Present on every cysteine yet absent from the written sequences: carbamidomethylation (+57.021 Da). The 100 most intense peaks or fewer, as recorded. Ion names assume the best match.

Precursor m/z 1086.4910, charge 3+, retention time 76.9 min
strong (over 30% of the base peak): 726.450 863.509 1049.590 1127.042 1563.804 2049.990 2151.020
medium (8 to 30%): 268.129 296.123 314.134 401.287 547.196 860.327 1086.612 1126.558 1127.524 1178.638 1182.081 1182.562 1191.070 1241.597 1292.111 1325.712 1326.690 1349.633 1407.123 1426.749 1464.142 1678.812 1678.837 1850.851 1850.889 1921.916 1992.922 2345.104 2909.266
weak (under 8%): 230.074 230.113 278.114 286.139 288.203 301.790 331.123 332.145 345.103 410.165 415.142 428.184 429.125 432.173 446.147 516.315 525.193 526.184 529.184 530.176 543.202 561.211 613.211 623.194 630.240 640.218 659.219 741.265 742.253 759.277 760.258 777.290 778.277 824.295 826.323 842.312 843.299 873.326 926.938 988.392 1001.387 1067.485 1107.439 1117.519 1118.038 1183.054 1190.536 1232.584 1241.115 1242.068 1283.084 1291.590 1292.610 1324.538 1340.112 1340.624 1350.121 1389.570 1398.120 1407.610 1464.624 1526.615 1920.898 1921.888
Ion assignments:
ion	m/z
y2	288.203
y3	401.287
y4	516.315
y6	726.450
y7	863.509
y8	1049.590
y9	1178.638
y10	1325.712
y11	1426.749
y12	1563.804
y13	1678.837
y15	1850.889
y16	1921.916
y18	2049.990
y19	2151.020
y20(2+)	1126.558
b3	332.145
b5	561.211
b7	777.290
b10	1107.439
b15	1464.624
y20-H2O(2+)	1117.519
y20-NH3(2+)	1118.038
y22-NH3(2+)	1232.584
y23-NH3(2+)	1283.084
y24-H2O(2+)	1340.112
y24-NH3(2+)	1340.624
y25-NH3(2+)	1398.120
y26-NH3	2909.266
b3-H2O	314.134
b4-H2O	428.184
b5-H2O	543.202
b6-NH3	659.219
b7-H2O	759.277
b7-NH3	760.258
b8-H2O	860.327
b9-H2O	988.392
b14-H2O	1389.570
int. TQ	230.113
int. TND	331.123
int. NDD	345.103
int. TTND	432.173
What it could be:
#1 [+42.0106]-STTNDDTTQTTGAAGDDHTFEWHPLDLIR: very high, 99%
Molecular formula: C138H205N39O53
Monoisotopic mass: 3256.4545 Da
Mass error: -1.0 ppm
Intensity explained: 62%
Cleavages seen: 20 of 28
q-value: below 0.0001
From protein: Thiamine pyrophosphokinase (SMACR_05633, A0A8S8ZM02)
Taxon: Sordaria macrospora
Order not shown by the fragments: S1-T3, N4-D5, D6-T7, T8-Q9, G12-A13, P24-L25, I28-R29

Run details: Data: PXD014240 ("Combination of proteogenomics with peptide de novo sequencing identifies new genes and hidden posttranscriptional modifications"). The sample was sourced from Sordaria macrospora. Sample conditions: strain: R19027 (wild type); genotype: wild type; genome: PRJNA391581; material: mycelium; time: 7 days; medium: BMM liquid medium; method: trypsin digestion, pH 8. Digested with trypsin.